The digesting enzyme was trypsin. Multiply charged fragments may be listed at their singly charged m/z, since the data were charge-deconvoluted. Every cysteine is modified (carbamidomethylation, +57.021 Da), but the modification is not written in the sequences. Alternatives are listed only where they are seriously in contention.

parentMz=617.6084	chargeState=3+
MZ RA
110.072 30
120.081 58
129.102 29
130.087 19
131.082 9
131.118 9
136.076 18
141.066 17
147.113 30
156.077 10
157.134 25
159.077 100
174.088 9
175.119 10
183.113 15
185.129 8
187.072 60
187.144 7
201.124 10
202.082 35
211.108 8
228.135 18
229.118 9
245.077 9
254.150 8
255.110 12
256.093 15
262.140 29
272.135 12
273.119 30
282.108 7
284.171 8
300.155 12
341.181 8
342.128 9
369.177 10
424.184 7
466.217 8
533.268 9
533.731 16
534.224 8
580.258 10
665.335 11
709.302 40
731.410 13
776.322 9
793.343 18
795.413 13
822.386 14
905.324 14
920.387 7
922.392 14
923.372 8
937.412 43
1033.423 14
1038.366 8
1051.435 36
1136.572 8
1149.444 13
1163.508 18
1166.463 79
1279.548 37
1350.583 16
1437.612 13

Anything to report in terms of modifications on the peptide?
Nope.

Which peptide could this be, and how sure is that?
DALNSAIDEEMERDDK
Reliability: near certain

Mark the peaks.
159.077 (a2); 1166.463 (y9); 187.072 (b2); 1279.548 (y10); 1051.435 (y8); 202.082 (int NS); 147.113 (y1); 273.119 (int NSA); 262.140 (y2); 129.102 (y1-H2O); 157.134 (int AL-CO); 130.087 (y1-NH3); 228.135 (int LN); 793.343 (y6); 1350.583 (y11); 1033.423 (y8-H2O); 922.392 (y7); 1149.444 (y9-NH3); 1437.612 (y12); 300.155 (b3); 255.110 (int NSA-H2O); 272.135 (int RD); 201.124 (int ID-CO); 229.118 (int ID); 174.088 (int NS-CO); 245.077 (int DE); 533.268 (y4); 185.129 (int AL)

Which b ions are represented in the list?
b2 and b3.

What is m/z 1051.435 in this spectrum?
The signal at m/z 1051.435 corresponds to y8, namely the last 8 residues (EEMERDDK), charge 1+.